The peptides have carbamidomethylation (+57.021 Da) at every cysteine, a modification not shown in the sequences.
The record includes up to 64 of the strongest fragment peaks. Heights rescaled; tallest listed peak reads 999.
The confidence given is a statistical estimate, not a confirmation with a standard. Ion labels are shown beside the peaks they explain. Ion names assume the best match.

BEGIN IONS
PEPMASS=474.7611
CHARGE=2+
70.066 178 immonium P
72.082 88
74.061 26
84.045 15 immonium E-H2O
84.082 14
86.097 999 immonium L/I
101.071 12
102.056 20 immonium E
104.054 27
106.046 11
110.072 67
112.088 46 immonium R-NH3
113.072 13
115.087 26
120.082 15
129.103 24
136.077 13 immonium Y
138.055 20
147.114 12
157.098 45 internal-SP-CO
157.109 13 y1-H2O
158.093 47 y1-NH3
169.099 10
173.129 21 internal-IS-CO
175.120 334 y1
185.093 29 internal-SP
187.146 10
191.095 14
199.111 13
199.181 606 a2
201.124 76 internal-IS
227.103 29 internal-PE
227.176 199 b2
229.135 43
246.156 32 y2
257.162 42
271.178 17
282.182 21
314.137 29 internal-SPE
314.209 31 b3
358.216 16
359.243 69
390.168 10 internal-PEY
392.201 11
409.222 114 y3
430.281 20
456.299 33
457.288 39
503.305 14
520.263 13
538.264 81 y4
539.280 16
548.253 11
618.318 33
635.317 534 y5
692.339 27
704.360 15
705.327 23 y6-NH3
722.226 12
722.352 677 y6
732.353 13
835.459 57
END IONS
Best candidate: LISPEYAR, probability 0.99
Modifications: none | Theoretical neutral mass: 947.5076 Da | Precursor error: +0.0 ppm | Explained intensity: 82% | Backbone bonds with an ion: 6 of 7 | From protein: Acetate kinase (ackA, A0ABY3Z043) | Protein's organism: Streptomyces rimosus | Neutral mass: 947.508 Da | Stretches of unproven order: none

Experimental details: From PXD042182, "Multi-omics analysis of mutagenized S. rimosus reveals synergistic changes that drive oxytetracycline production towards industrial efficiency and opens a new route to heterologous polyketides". Sample organism: Streptomyces rimosus subsp. rimosus. Conditions of this sample: material: cells. The proteins were cleaved with trypsin. Mass spectrometer used: Q Exactive HF. The software merged each recognised isotope cluster into one peak at charge 1.